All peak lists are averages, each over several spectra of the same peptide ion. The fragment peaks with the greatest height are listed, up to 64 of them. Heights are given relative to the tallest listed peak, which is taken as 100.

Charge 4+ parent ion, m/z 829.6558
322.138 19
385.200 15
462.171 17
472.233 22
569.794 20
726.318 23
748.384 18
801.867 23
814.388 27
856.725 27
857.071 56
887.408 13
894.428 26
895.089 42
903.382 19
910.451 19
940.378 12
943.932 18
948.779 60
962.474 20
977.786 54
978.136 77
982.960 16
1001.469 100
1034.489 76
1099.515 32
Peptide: DVVASYLEGGKPVDEGVEDAFELLHEVNER, probability 60%
Peak annotations:
322.138	ASY internal
385.200	b4
472.233	b5
569.794	y9 2+
748.384	b7
856.725	y23 3+
857.071	y23 3+ M+1
894.428	y24 3+
948.779	y25 3+
977.786	y26 3+
978.136	y26 3+ M+1
1001.469	y27 3+
1034.489	y28 3+

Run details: Sampled organism(s): Zea mays. Tandem mass spectra were obtained by CID.